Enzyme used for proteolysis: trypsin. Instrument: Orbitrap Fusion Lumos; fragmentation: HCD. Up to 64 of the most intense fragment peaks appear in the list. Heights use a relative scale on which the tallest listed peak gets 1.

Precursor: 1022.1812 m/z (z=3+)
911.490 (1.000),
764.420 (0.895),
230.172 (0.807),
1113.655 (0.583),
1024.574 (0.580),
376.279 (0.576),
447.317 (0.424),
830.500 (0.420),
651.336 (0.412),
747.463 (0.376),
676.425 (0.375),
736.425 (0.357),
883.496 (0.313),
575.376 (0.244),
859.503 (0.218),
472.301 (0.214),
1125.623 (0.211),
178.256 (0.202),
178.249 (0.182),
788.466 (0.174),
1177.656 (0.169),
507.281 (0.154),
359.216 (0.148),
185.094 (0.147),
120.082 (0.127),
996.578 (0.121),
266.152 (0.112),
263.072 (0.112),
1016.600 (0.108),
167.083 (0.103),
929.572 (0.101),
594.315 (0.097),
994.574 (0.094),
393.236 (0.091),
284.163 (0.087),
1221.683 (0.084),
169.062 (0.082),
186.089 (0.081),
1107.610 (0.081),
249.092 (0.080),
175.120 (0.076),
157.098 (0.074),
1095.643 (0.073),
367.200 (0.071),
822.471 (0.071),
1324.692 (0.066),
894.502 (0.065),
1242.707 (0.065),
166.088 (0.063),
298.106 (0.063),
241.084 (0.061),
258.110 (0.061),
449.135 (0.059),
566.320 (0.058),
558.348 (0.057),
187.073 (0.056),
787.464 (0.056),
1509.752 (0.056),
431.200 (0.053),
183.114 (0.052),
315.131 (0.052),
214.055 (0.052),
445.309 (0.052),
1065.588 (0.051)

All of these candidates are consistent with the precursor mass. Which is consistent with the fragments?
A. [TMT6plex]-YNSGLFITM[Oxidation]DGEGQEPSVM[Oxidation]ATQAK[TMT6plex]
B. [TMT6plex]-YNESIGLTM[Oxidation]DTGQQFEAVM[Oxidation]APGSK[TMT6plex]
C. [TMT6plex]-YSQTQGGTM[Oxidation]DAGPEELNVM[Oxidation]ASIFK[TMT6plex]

A fits best. Counting the matched b and y ions gives 15 for A, 4 for B and 2 for C.

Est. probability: 0.99
Annotated peaks: 376.28 = y1, 447.32 = y2, 575.38 = y3, 676.43 = y4, 747.46 = y5, 894.50 = y6, 1177.66 = y9, 393.24 = b1, 507.28 = b2, 594.32 = b3, 651.34 = b4, 764.42 = b5, 911.49 = b6, 1024.57 = b7, 1125.62 = b8, 558.35 = y3-NH3, 830.50 = y6-CH4SO, 929.57 = y7-CH4SO, 1016.60 = y8-CH4SO, 1113.66 = y9-CH4SO, 1242.71 = y10-CH4SO, 1107.61 = b8-H2O, 1509.75 = b12-CH4SO, 566.32 = a3, 736.43 = a5, 883.50 = a6, 996.58 = a7, 157.10 = int(PS-CO), 167.08 = int(PS-H2O), 169.06 = int(GE-H2O), 185.09 = int(PS), 186.09 = int(GQ), 187.07 = int(GE), 249.09 = int(TM[Oxidation]), 258.11 = int(QE), 263.07 = int(M[Oxidation]D), 266.15 = int(PSV-H2O), 284.16 = int(PSV), 315.13 = int(EGQ), 431.20 = int(PSVM[Oxidation]), 449.14 = int(M[Oxidation]DGE), 120.08 = immonium F, 230.17 = cleaved tag